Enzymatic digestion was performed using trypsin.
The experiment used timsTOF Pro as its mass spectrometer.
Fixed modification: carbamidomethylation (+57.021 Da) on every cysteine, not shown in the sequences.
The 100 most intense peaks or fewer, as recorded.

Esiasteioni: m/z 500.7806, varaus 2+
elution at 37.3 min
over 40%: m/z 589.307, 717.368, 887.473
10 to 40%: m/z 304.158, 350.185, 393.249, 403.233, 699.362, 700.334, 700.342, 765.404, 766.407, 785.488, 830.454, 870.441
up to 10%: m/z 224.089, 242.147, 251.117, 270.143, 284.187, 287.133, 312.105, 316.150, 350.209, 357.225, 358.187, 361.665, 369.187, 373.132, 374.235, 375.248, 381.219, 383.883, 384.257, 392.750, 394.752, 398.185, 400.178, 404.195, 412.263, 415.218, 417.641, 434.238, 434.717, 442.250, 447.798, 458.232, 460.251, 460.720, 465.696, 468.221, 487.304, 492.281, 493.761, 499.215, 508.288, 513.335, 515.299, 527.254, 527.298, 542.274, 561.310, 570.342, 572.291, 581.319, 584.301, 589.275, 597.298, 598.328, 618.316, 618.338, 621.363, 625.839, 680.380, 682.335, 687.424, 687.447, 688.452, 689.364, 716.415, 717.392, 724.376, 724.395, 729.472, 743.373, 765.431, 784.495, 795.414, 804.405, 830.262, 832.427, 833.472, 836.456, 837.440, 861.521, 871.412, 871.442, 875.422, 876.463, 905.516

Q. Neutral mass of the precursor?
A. 999.547 Da, the result of (m/z minus 1.00728) times 2.

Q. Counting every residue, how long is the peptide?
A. Number of residues: 8.

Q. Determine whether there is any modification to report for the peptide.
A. None.

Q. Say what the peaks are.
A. 287.133: y2-NH3, 304.158: y2, 350.185: y5-H2O++, 403.233: y3, 412.263: b4, 527.298: int. LQWV, 570.342: a5, 572.291: y4-NH3, 581.319: b5-NH3, 589.307: y4, 598.328: b5, 680.380: b6-NH3, 699.362: y5-H2O, 700.342: y5-NH3, 717.368: y5, 830.454: y6, 870.441: y7-NH3, 871.442: y7-NH3 isotope, 887.473: y7

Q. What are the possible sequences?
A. LGLQWVER
Chance of being right: 0.99
Not ruled out: none found

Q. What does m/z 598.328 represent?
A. The ion observed at m/z 598.328 is b5. It represents the first 5 residues (LGLQW), charge 1+.

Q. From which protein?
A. Urease accessory protein UreH-like transmembrane domain-containing protein (CCNA_00322, A0A0H3C6I5), residues 180 to 187.